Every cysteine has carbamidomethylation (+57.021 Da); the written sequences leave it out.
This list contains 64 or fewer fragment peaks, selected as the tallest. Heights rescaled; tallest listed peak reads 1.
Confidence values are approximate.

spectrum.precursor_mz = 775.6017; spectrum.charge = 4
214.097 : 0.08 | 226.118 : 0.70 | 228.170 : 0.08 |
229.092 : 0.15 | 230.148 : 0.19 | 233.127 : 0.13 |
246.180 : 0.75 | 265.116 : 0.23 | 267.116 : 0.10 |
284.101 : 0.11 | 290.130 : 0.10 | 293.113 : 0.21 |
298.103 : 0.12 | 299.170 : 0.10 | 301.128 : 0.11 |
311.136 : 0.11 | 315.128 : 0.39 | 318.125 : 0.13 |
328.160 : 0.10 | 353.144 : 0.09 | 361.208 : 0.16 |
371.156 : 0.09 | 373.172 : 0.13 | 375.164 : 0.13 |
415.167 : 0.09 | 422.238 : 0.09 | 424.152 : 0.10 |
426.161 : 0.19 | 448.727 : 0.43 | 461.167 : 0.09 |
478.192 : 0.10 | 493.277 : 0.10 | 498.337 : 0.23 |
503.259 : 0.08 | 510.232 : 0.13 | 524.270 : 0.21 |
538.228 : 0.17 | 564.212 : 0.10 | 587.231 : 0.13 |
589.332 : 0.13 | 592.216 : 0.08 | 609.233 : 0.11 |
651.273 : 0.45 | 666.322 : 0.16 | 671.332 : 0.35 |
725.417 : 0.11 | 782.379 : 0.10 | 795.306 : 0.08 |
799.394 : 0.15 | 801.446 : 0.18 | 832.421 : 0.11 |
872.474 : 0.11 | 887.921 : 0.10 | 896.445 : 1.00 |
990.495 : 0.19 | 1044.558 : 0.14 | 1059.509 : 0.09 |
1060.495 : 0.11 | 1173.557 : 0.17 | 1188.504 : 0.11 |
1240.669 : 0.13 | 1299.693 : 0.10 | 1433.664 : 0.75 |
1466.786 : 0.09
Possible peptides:
1. GQEYMWWNNVETKPYGGYPQFYDVK (almost certain)
PTMs: none
Molecular formula: C146H195N33O41S
Share of listed intensity explained: 71%
Cleavages seen: 13 of 24
Observed mass: 3098.378 Da
Residues whose order the peaks leave open: G1-E3, W7-K13, P14-Y15, V24-K25
Annotation:
214.097 : 0.08 (?) | 226.118 : 0.70 (internal PQ) | 228.170 : 0.08 (y(2)-H2O) |
229.092 : 0.15 (internal NN) | 230.148 : 0.19 (internal TK) | 233.127 : 0.13 (?) |
246.180 : 0.75 (y(2)) | 265.116 : 0.23 (internal EY-CO) | 267.116 : 0.10 (?) |
284.101 : 0.11 (?) | 290.130 : 0.10 (internal MW-CO) | 293.113 : 0.21 (internal EY) |
298.103 : 0.12 (b(3)-NH3) | 299.170 : 0.10 (?) | 301.128 : 0.11 (internal WN) |
311.136 : 0.11 (internal FY) | 315.128 : 0.39 (b(3)) | 318.125 : 0.13 (internal MW) |
328.160 : 0.10 (internal NNV) | 353.144 : 0.09 (?) | 361.208 : 0.16 (y(3)) |
371.156 : 0.09 (?) | 373.172 : 0.13 (?) | 375.164 : 0.13 (internal PYGG) |
415.167 : 0.09 (internal WNN) | 422.238 : 0.09 (?) | 424.152 : 0.10 (internal EYM) |
426.161 : 0.19 (internal FYD) | 448.727 : 0.43 (y(7)++) | 461.167 : 0.09 (b(4)-NH3) |
478.192 : 0.10 (b(4)) | 493.277 : 0.10 (?) | 498.337 : 0.23 (?) |
503.259 : 0.08 (?) | 510.232 : 0.13 (?) | 524.270 : 0.21 (y(4)) |
538.228 : 0.17 (internal PYGGY) | 564.212 : 0.10 (?) | 587.231 : 0.13 (?) |
589.332 : 0.13 (?) | 592.216 : 0.08 (?) | 609.233 : 0.11 (b(5)) |
651.273 : 0.45 (internal PQFYD) | 666.322 : 0.16 (?) | 671.332 : 0.35 (y(5)) |
725.417 : 0.11 (?) | 782.379 : 0.10 (y(6)-NH3) | 795.306 : 0.08 (b(6)) |
799.394 : 0.15 (y(6)) | 801.446 : 0.18 (?) | 832.421 : 0.11 (?) |
872.474 : 0.11 (?) | 887.921 : 0.10 (y(15)-NH3++) | 896.445 : 1.00 (y(7)) |
990.495 : 0.19 (?) | 1044.558 : 0.14 (?) | 1059.509 : 0.09 (y(8)) |
1060.495 : 0.11 (?) | 1173.557 : 0.17 (y(10)) | 1188.504 : 0.11 (?) |
1240.669 : 0.13 (?) | 1299.693 : 0.10 (?) | 1433.664 : 0.75 (y(12)) |
1466.786 : 0.09 (?)

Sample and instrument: Organism: Nitrospira moscoviensis. Digestion of the proteins employed trypsin. Instrument used: Q Exactive.